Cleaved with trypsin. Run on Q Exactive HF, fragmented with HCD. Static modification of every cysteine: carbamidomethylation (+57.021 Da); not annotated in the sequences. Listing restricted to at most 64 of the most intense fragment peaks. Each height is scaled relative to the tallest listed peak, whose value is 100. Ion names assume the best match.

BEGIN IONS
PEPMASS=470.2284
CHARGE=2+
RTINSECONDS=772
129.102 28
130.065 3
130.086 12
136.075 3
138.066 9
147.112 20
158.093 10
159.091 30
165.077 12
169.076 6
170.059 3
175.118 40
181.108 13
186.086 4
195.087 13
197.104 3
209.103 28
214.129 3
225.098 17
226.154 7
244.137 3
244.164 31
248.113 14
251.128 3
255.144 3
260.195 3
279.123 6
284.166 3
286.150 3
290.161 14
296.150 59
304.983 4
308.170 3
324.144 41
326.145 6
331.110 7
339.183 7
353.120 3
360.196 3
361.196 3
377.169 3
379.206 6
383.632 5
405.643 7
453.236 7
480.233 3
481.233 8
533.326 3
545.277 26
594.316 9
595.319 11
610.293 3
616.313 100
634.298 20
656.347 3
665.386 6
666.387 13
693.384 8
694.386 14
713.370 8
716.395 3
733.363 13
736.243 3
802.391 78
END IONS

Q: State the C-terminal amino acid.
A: Arginine, R.

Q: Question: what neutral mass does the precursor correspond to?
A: It comes to 938.442 Da, via (m/z − 1.00728) × 2.

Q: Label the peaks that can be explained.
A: 158.093 [y1-NH3], 159.091 [imm W], 175.118 [y1], 186.086 [internal GQ], 286.150 [y2-NH3], 296.150 [a2], 324.144 [b2], 360.196 [y3], 377.169 [b3-H2O], 545.277 [y5], 616.313 [y6], 802.391 [y7]

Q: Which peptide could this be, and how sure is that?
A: HWAGQGQR (very high, 99%)

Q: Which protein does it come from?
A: Protein SCO2 homolog, mitochondrial (Sco2, Q8VCL2), residues 34 to 41.

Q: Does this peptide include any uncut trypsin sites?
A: None were missed.